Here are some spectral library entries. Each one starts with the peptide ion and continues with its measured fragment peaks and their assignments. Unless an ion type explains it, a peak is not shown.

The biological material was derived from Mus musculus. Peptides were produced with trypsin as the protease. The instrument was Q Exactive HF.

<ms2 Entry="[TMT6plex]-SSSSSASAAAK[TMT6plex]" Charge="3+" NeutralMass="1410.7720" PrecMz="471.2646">
<mz>141.066 143.082 159.077 230.170 317.202 376.276 386.224 404.235 447.313 463.271 473.256 491.266 518.350 550.304 560.288 578.298 589.387 637.336 647.320 665.330 676.420 708.373 718.356 736.368 795.405 805.389 823.399</mz>
<intensity>0.08 0.09 0.18 0.45 0.12 0.82 0.06 0.16 1.00 0.07 0.14 0.29 0.72 0.14 0.33 0.45 0.18 0.21 0.54 0.56 0.08 0.11 0.05 0.23 0.05 0.39 0.11</intensity>
<label>"internal-SA-H2O" "internal-AA" "internal-SA" "whole tag" "b_1" "y_1" "b_2-H2O" "b_2" "y_2" "a_3" "b_3-H2O" "b_3" "y_3" "a_4" "b_4-H2O" "b_4" "y_4" "a_5" "b_5-H2O" "b_5" "y_5" "a_6" "b_6-H2O" "b_6" "a_7" "b_7-H2O" "b_7"</label>
</ms2>
Match confidence: almost certain